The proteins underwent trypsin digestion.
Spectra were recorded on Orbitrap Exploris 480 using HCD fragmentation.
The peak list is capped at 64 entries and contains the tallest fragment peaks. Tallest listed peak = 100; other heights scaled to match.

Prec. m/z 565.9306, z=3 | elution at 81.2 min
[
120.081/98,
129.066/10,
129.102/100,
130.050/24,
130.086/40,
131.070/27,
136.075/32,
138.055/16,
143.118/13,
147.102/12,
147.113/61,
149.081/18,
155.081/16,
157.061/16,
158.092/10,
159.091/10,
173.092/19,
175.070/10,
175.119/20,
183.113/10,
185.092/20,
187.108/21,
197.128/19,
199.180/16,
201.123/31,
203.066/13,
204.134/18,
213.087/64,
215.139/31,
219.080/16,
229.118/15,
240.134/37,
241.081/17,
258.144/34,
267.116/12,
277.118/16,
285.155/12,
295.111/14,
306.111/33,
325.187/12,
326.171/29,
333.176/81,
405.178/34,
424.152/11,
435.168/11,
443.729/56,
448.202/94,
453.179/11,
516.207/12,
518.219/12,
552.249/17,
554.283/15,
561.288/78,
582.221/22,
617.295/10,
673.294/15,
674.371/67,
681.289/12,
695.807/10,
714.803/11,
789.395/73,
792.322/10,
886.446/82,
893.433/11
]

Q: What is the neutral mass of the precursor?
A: Result 1694.770 Da; calc: (m/z − 1.00728) × 3.

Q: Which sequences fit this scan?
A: VSAM[Oxidation]FEEPDLIDGEK (0.99)

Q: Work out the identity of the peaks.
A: 120.081 immonium F, 129.102 y1-H2O, 130.086 y1-NH3, 147.113 y1, 185.092 PD-CO internal, 187.108 b2, 201.123 DL-CO internal, 213.087 PD internal, 219.080 AM[Oxidation] internal, 229.118 DL internal, 240.134 b3-H2O, 258.144 b3, 267.116 M[Oxidation]F-CO internal, 277.118 FE internal, 295.111 M[Oxidation]F internal, 306.111 SAM[Oxidation] internal, 326.171 PDL internal, 333.176 y3, 405.178 b4, 424.152 M[Oxidation]FE internal, 443.729 y8++, 448.202 y4, 453.179 SAM[Oxidation]F internal, 552.249 b5, 554.283 PDLID internal, 561.288 y5, 617.295 b6-CH4SO, 674.371 y6, 681.289 b6, 789.395 y7, 792.322 b7-H2O, 886.446 y8